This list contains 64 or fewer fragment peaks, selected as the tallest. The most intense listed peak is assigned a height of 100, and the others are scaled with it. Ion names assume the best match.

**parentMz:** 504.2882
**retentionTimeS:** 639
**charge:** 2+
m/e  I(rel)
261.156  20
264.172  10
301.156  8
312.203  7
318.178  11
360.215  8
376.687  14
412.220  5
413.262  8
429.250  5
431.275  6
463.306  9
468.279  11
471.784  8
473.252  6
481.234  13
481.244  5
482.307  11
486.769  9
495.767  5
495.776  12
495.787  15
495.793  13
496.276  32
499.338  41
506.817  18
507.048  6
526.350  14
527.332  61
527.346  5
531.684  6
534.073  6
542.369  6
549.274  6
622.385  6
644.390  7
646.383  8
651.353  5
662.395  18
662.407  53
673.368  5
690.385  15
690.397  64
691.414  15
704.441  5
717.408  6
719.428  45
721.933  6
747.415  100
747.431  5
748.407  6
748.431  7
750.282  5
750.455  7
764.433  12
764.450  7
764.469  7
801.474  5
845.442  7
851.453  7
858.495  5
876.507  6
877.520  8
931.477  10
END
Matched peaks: 261.156 y2; 318.178 y3; 481.244 y4; 651.353 y6; 764.433 y7; 851.453 y8; 527.332 b5; 264.172 b5(2+); 690.397 b6; 747.415 b7; 301.156 y3-NH3; 673.368 b6-NH3; 858.495 b8-NH3; 429.250 b8-H2O(2+); 499.338 a5; 719.428 a7; 495.776 precursor-NH3(2+)
First choice: RSLGLYGKN (secure)
Intensity explained: 47%
Backbone bonds with an ion: 6 of 8
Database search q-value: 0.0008
Neutral mass: 1006.562 Da
Residues whose order the peaks leave open: G4-L5, K8-N9

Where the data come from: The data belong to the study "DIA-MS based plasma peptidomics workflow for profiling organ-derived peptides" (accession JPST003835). Species: Mus musculus. Experimental condition: material: liver; extract: endogenous peptide extract. No digest: the peptides were measured without adding a protease. Spectra were acquired on timsTOF HT.